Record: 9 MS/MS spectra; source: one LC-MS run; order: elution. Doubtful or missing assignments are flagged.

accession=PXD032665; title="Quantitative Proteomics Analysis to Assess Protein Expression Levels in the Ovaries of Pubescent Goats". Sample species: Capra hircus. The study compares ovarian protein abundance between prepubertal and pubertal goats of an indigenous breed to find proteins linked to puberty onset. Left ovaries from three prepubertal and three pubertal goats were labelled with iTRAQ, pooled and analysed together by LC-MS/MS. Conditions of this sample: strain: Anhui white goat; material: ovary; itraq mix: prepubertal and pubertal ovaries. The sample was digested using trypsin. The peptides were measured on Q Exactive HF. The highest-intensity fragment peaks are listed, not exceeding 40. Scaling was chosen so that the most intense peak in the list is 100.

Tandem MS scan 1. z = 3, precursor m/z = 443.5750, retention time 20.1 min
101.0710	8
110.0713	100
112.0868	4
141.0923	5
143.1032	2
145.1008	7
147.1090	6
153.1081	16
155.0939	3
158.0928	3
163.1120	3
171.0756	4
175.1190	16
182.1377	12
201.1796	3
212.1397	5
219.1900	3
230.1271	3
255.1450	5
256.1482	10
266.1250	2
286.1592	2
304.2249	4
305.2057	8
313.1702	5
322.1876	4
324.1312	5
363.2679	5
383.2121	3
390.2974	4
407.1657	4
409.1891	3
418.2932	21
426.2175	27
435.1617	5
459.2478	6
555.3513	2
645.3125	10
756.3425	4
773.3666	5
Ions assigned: 175.1190 is y1 +R, 322.1876 is y2 +F, 459.2478 is y3 +H, 230.1271 is y3++, 645.3125 is y5 +GE, 773.3666 is y6 +Q, 418.2932 is b1 +[iTRAQ8plex]-I, 555.3513 is b2 +H, 158.0928 is y1-NH3, 756.3425 is y6-NH3, 390.2974 is a1, 266.1250 is internal HQ, 324.1312 is internal GEH, 101.0710 is immonium Q, 110.0713 is immonium H, 112.0868 is immonium R-NH3
Best hit: [iTRAQ8plex]-IHQGEHFR via the M+1 peak
How sure: 99%

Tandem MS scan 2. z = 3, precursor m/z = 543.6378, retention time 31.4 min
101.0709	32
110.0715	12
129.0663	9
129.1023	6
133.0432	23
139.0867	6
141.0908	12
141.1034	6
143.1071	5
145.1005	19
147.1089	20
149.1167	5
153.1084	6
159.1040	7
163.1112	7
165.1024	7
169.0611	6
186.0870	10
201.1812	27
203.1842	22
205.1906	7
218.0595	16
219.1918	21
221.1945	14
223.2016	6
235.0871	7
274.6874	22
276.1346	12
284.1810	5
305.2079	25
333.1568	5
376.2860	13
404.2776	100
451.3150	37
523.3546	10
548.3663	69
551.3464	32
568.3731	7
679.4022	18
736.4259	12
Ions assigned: 451.3150 is y1 +K[iTRAQ8plex], 548.3663 is y2 +P, 274.6874 is y2++, 404.2776 is b1 +[iTRAQ8plex]-V, 551.3464 is b2 +F, 679.4022 is b3 +Q, 736.4259 is b4 +G, 376.2860 is a1, 523.3546 is a2, 186.0870 is internal QG, 218.0595 is internal GC[Carbamidomethyl], 276.1346 is internal FQ, 101.0709 is immonium Q, 133.0432 is immonium C(cam), 305.2079 is whole tag
Best hit: [iTRAQ8plex]-VFQGC[Carbamidomethyl]GQPK[iTRAQ8plex]
How sure: 99%

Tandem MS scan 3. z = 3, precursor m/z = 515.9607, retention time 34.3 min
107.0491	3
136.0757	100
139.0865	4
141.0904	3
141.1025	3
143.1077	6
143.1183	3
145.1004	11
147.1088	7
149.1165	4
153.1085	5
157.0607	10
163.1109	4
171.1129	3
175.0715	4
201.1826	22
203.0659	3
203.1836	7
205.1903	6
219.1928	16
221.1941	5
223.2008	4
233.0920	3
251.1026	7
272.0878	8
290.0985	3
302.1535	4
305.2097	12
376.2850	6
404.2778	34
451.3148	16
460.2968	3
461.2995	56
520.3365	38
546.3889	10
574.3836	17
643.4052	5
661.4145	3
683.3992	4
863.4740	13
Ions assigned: 451.3148 is y1 +K[iTRAQ8plex], 520.3365 is y2 +S[Dehydrated], 683.3992 is y3 +Y, 404.2778 is b1 +[iTRAQ8plex]-V, 461.2995 is b2 +G, 574.3836 is b3 +I, 661.4145 is b4 +S, 863.4740 is b6 +SD, 643.4052 is b4-H2O, 376.2850 is a1, 546.3889 is a3, 143.1183 is internal GI-CO, 157.0607 is internal SS-H2O, 171.1129 is internal GI, 175.0715 is internal SS, 203.0659 is internal SD, 233.0920 is internal YS[Dehydrated], 272.0878 is internal SSD-H2O, 290.0985 is internal SSD, 136.0757 is immonium Y, 305.2097 is whole tag
Best hit: [iTRAQ8plex]-VGISSDYS[Dehydrated]K[iTRAQ8plex]
How sure: 90%

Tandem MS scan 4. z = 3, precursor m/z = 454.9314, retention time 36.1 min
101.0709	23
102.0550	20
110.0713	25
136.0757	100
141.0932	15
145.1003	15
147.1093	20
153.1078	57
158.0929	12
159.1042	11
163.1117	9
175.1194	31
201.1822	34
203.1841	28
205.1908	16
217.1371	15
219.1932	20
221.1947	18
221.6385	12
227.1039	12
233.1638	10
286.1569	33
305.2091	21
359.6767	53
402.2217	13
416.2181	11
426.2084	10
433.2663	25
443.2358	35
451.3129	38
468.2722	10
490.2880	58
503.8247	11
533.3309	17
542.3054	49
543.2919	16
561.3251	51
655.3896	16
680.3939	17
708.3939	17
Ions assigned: 175.1194 is y1 +R, 443.2358 is y4 +NT[Dehydrated]A, 542.3054 is y5 +V, 655.3896 is y6 +L, 433.2663 is b1 +[iTRAQ8plex]-Q, 490.2880 is b2 +G, 561.3251 is b3 +A, 708.3939 is b4 +F, 158.0929 is y1-NH3, 426.2084 is y4-NH3, 533.3309 is a3, 101.0709 is immonium Q, 305.2091 is whole tag
Best hit: [iTRAQ8plex]-QGAFLVNT[Dehydrated]AR
How sure: 85%

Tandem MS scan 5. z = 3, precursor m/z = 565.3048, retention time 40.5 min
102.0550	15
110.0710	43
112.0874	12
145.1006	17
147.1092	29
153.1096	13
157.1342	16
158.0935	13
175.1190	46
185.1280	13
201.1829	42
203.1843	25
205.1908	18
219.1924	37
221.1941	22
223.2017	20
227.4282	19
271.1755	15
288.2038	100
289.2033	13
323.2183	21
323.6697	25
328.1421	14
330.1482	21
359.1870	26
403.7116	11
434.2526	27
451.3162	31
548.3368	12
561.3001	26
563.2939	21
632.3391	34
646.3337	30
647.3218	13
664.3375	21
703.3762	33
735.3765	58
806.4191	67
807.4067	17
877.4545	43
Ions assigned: 175.1190 is y1 +R, 288.2038 is y2 +I, 561.3001 is y5 +GTD, 632.3391 is y6 +A, 703.3762 is y7 +A, 434.2526 is b1 +[iTRAQ8plex]-E, 563.2939 is b2 +E, 664.3375 is b3 +T, 735.3765 is b4 +A, 806.4191 is b5 +A, 877.4545 is b6 +A, 158.0935 is y1-NH3, 271.1755 is y2-NH3, 646.3337 is b3-H2O, 157.1342 is internal AL-CO, 185.1280 is internal AL, 102.0550 is immonium E, 112.0874 is immonium R-NH3
Best hit: [iTRAQ8plex]-EETAAALAAGTDIR via the M+1 peak
How sure: 99%

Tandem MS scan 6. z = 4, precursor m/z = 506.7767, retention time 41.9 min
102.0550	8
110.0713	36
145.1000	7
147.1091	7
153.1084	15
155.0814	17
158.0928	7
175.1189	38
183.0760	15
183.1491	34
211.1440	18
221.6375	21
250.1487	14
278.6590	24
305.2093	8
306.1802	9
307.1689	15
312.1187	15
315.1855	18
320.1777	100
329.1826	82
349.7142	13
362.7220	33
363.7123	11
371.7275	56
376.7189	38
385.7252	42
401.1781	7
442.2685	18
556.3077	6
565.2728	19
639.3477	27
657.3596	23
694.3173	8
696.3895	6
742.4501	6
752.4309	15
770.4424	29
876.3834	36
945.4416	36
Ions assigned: 175.1189 is y1 +R, 565.2728 is y4 +FQD, 694.3173 is y5 +E, 945.4416 is y8 +PT[Dehydrated]A, 442.2685 is b1 +[iTRAQ8plex]-H, 221.6375 is b1++, 250.1487 is b2++ +G, 556.3077 is b3 +G, 278.6590 is b3++, 657.3596 is b4 +T, 329.1826 is b4++, 770.4424 is b5 +I, 385.7252 is b5++, 158.0928 is y1-NH3, 401.1781 is y3-NH3, 639.3477 is b4-H2O, 320.1777 is b4-H2O++, 752.4309 is b5-H2O, 376.7189 is b5-H2O++, 742.4501 is a5, 155.0814 is internal T[Dehydrated]A, 183.1491 is internal IP-CO, 211.1440 is internal IP, 102.0550 is immonium E, 110.0713 is immonium H, 305.2093 is whole tag
Best hit: [iTRAQ8plex]-HGGTIPIVPT[Dehydrated]AEFQDR
How sure: 80%

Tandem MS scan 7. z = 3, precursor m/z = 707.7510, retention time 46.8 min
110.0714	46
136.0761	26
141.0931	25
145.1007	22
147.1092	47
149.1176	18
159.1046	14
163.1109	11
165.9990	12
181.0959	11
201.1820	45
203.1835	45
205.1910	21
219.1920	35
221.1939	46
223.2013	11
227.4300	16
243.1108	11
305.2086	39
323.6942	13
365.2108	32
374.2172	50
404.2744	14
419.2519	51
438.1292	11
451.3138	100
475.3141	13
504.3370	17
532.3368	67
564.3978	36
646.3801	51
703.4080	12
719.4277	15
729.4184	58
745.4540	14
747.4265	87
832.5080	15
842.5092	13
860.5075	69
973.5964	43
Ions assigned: 451.3138 is y1 +K[iTRAQ8plex], 564.3978 is y2 +I, 419.2519 is b1 +[iTRAQ8plex]-N, 532.3368 is b2 +L, 646.3801 is b3 +N, 747.4265 is b4 +T, 860.5075 is b5 +L, 973.5964 is b6 +L, 729.4184 is b4-H2O, 504.3370 is a2, 719.4277 is a4, 832.5080 is a5, 305.2086 is whole tag
Best hit: [iTRAQ8plex]-NLNTLLLN[Deamidated]NNQIK[iTRAQ8plex]
How sure: 30%
Close rivals: [iTRAQ8plex]-NLNTLLLNNN[Deamidated]QIK[iTRAQ8plex] 25%; [iTRAQ8plex]-NLNTLLLNN[Deamidated]NQIK[iTRAQ8plex] 25%; [iTRAQ8plex]-NLNTLLLNNNQ[Deamidated]IK[iTRAQ8plex] 10%

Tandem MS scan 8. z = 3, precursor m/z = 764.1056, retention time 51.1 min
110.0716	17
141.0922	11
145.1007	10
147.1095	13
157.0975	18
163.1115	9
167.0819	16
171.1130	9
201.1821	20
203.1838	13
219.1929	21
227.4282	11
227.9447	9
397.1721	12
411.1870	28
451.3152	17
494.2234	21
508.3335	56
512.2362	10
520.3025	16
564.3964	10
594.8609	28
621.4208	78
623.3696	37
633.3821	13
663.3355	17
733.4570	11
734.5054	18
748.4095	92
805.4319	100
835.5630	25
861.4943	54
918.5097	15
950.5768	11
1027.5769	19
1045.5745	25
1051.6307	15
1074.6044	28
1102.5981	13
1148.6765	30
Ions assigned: nothing assigned
Best hit: no confident match

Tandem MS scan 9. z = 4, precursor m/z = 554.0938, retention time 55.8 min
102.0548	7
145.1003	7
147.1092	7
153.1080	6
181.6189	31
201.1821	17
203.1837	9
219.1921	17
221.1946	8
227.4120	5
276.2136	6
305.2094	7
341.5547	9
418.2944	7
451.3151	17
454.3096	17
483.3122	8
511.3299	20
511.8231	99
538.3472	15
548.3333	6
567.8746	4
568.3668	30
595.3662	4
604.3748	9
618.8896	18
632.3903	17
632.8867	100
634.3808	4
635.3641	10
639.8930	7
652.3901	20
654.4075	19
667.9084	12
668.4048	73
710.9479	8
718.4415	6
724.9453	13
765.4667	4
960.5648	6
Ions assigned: 451.3151 is y1 +K[iTRAQ8plex], 538.3472 is y2 +S, 652.3901 is y3 +N, 765.4667 is y4 +L, 418.2944 is b1 +[iTRAQ8plex]-L, 511.8231 is b3++ +K[iTRAQ8plex]D[Carbamidomethyl], 568.3668 is b4++ +L, 632.8867 is b5++ +E, 668.4048 is b6++ +A, 724.9453 is b7++ +L, 634.3808 is y3-H2O, 635.3641 is y3-NH3, 102.0548 is immonium E, 305.2094 is whole tag
Best hit: [iTRAQ8plex]-LK[iTRAQ8plex]D[Carbamidomethyl]LEALLNSK[iTRAQ8plex]
How sure: 70%